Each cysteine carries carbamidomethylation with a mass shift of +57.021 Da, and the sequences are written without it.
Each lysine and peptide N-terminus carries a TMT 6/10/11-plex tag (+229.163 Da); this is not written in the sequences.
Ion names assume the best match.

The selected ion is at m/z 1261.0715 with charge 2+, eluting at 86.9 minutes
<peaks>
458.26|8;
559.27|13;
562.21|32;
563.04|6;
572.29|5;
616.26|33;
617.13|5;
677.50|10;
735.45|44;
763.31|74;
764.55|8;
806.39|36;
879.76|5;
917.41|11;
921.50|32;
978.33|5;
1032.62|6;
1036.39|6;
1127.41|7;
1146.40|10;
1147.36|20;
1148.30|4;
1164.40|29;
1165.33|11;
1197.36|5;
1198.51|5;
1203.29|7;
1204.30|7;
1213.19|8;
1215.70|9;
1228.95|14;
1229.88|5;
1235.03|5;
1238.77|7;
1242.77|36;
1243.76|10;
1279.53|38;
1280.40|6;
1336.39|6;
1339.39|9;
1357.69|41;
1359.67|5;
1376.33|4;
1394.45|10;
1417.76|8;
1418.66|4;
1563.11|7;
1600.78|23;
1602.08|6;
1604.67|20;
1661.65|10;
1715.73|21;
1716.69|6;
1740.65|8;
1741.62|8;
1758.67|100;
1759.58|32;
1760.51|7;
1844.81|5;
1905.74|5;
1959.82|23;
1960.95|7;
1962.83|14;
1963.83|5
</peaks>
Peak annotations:
  562.21 y4
  806.39 y6
  921.50 y7
  1036.39 y8
  1164.40 y9
  1279.53 y10
  1394.45 y11
  1604.67 y13
  1661.65 y14
  1758.67 y15
  879.76 y15²⁺
  1905.74 y16
  1962.83 y17
  1032.62 y18²⁺
  458.26 b2
  559.27 b3
  616.26 b4
  763.31 b5
  917.41 b7
  1242.77 b10
  1357.69 b11
  1600.78 b13
  1715.73 b14
  1844.81 b15
  1959.82 b16
  1146.40 y9-H2O
  1147.36 y9-NH3
  1376.33 y11-H2O
  1740.65 y15-H2O
  735.45 a5
  563.04 y4+i
  617.13 b4+i
  1148.30 y9-NH3+i
  1165.33 y9+i
  1243.76 b10+i
  1280.40 y10+i
  1716.69 b14+i
  1741.62 y15-H2O+i
  1759.58 y15+i
  1960.95 b16+i
  1963.83 y17+i
Call: DLTGFPGPLN[Deamidated]DQDN[Deamidated]EDCINR
Confidence in the match: near certain
Modifications: deamidation on N10 and deamidation on N14; Monoisotopic mass: 2520.1278 Da; Mass error: +0.3 ppm; Explained intensity: 84%; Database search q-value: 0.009; Protein match: Alpha-2-macroglobulin (A2M, P01023); Position in protein: 626-645

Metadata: Sample organism: Homo sapiens. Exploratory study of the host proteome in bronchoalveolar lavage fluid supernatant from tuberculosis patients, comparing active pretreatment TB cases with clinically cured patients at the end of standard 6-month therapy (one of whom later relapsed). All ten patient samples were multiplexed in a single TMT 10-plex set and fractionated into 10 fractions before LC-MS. Sample conditions: material: bronchoalveolar lavage fluid supernatant; mixed groups: active TB pretreatment and end of treatment in one TMT set; extract: albumin and IgG depleted, C18 StageTip fractionated peptides; fraction: fraction 4. Protease: trypsin. Spectra from Orbitrap Fusion Lumos, fragmentation method CID. Fragment masses are of low resolution, good to about 0.5 m/z.